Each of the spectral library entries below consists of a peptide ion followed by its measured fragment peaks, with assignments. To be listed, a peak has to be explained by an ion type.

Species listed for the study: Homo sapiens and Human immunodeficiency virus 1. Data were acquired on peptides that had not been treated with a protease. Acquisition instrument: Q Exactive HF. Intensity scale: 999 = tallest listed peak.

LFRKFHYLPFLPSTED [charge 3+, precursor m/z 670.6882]
157.10	12	internal PS-CO
167.08	30	internal PS-H2O
185.09	30	internal PS
203.10	29	internal TE-CO
213.09	22	internal TE-H2O
217.13	30	internal PF-CO
231.10	57	internal TE
245.08	135	y2-H2O
245.13	59	internal PF
263.09	28	y2
346.12	26	y3-H2O
358.21	49	internal LPF
364.14	30	y3
415.18	32	internal PSTE
530.21	22	y5-H2O
548.22	109	y5
829.48	28	b6
964.55	13	a7
992.55	55	b7
1077.64	60	a8
1105.63	282	b8
1202.69	51	b9
1321.77	110	a10
1349.76	372	b10
1434.84	211	a11
1444.83	17	b11-H2O
1462.84	999	b11
1559.89	33	b12
1628.91	79	b13-H2O
1646.92	46	b13
1729.96	81	b14-H2O
1747.97	41	b14
1877.01	18	b15
Confidence in the match: confident

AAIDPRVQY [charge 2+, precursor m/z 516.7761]
72.08	138	V immonium
84.04	45	Q-NH3 immonium
86.10	794	L/I immonium
115.09	188	a2
136.08	102	Y immonium
143.08	119	b2
157.13	45	internal AI-CO
182.08	163	y1
185.13	29	internal AI
201.12	72	internal ID-CO
213.09	13	internal DP
229.12	125	internal ID
254.16	18	internal PR
256.17	42	b3
292.13	11	y2-H2O
293.11	54	y2-NH3
300.16	27	internal AID
371.19	27	b4
481.29	82	internal PRVQ
565.31	11	y4
645.34	66	y5-NH3
662.36	999	y5
777.39	47	y6
851.47	13	b8
890.47	15	y7
Confidence in the match: confident